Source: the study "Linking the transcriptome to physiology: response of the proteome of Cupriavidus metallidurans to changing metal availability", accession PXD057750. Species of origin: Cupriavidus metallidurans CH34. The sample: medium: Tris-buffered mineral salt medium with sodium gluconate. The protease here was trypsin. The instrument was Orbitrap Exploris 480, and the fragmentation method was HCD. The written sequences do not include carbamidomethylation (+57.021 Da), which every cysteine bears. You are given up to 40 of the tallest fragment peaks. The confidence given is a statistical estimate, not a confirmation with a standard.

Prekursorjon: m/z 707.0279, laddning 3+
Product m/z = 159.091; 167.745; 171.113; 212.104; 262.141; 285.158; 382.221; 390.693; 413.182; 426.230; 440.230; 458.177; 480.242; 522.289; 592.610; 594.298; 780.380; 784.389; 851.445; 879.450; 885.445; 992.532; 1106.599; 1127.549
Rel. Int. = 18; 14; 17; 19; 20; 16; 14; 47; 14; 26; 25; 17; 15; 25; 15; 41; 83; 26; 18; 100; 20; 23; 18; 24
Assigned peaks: 262.141 [y2] | 522.289 [y4] | 784.389 [y6] | 885.445 [y7] | 1127.549 [y9] | 382.221 [b4] | 594.298 [b6] | 780.380 [b7] | 390.693 [b7++] | 879.450 [b8] | 440.230 [b8++] | 992.532 [b9] | 159.091 [imm. W]
First choice: PGARPDWVINQTFDLFDK (confidence 99%)
Elemental formula: C98H143N25O28
Precursor error: +4.0 ppm
Share of listed intensity explained: 71%
Bonds covered: 9 of 17
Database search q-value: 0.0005
Protein: Large ribosomal subunit assembly factor BipA (bipA, Q1LLS3)
Location: 133-150
Protein's organism: Cupriavidus metallidurans
Neutral mass: 2118.062 Da